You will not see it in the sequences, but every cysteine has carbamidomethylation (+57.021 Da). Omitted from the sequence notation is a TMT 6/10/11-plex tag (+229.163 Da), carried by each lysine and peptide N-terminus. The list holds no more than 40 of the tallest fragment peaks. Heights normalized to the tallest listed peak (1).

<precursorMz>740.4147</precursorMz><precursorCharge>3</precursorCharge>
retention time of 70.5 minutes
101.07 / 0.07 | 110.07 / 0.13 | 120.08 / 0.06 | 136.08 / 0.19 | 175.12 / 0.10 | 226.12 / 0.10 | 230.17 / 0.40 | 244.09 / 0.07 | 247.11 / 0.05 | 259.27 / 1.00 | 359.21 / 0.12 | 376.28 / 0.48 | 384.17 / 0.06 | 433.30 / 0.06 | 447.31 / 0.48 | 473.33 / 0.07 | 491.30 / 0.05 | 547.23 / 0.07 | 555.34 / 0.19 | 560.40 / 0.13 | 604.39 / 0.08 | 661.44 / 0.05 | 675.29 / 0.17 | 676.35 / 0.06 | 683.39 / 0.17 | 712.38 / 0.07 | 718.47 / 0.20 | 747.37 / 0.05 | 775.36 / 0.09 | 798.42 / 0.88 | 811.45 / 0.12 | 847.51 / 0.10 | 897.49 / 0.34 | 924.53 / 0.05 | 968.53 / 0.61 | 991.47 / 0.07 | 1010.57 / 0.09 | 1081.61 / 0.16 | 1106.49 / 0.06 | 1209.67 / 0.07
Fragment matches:
376.28 → y1 +K
447.31 → y2 +A
560.40 → y3 +I
661.44 → y4 +T
718.47 → y5 +G
847.51 → y6 +E
1010.57 → y7 +Y
359.21 → b1 +E
555.34 → b3 +PV
683.39 → b4 +Q
798.42 → b5 +D
897.49 → b6 +V
968.53 → b7 +A
1081.61 → b8 +I
1209.67 → b9 +Q
244.09 → int QD
101.07 → immonium Q
136.08 → immonium Y
230.17 → tag ion
Interpretation: EPVQDVAIQYEGTIAK (prob. 0.99)
PTMs: only the fixed ones; Molecular formula: C94[13C]8H165N21[15N]2O31; Precursor error: -1.3 ppm; Explained intensity: 65%; Bonds covered: 14 of 15; Species: Bacillus subtilis; Order taken from the database: P2-V3

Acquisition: In terms of species, the sample is from Bacillus subtilis PY79. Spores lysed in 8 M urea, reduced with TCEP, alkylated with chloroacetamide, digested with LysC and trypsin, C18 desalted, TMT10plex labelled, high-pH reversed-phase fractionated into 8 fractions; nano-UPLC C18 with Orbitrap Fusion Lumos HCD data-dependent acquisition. Experimental condition: strain: PY79; material: mature spores; extract: high pH reversed-phase peptide fraction; fraction: 2. Proteins were subjected to digestion with trypsin.